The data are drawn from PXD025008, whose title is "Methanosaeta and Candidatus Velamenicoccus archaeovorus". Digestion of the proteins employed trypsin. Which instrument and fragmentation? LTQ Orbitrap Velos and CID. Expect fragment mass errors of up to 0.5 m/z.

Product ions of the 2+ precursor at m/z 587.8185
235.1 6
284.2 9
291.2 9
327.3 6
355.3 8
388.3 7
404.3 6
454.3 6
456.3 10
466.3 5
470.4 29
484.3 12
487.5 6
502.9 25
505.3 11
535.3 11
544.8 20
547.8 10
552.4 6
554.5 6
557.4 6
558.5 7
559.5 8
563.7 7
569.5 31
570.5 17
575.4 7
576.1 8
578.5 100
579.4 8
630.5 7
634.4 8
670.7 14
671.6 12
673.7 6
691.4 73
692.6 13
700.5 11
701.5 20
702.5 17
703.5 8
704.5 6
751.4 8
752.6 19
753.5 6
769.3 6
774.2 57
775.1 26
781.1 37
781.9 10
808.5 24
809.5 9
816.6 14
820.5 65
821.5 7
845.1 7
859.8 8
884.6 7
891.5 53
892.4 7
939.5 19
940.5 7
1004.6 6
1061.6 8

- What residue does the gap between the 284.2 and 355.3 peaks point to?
  They sit 71.1 apart, and that matches alanine (A) (residue mass 71.0).

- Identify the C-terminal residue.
  Lysine, i.e. K.

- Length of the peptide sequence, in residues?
  12 amino acid residues.

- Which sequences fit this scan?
  LGLAEGETLSGK, 99%

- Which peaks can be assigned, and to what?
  {"y3+ +SGK": 291.2, "y4+ +L": 404.3, "y5+ +T": 505.3, "y6+ +E": 634.4, "y7+ +G": 691.4, "y8+ +E": 820.5, "y9+ +A": 891.5, "y10+ +L": 1004.6, "y10++": 502.9, "y11+ +G": 1061.6, "b3+ +LGL": 284.2, "b4+ +A": 355.3, "b5+ +E": 484.3, "b9+": 884.6, "b5-H2O+": 466.3, "a4+": 327.3, "a5+": 456.3, "prec-H2O++": 578.5, "y7+ isotope": 692.6, "y8+ isotope": 821.5, "y9+ isotope": 892.4}

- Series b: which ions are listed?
  b3, b4, b5 and b9.

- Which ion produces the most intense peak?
  m/z 578.5 represents prec-H2O++, namely the whole peptide after loss of water.

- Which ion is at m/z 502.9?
  That peak, m/z 502.9, is y10++: the last 10 residues (LAEGETLSGK), charge 2+.

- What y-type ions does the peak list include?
  y3, y4, y5, y6, y7, y8, y9, y10 and y11.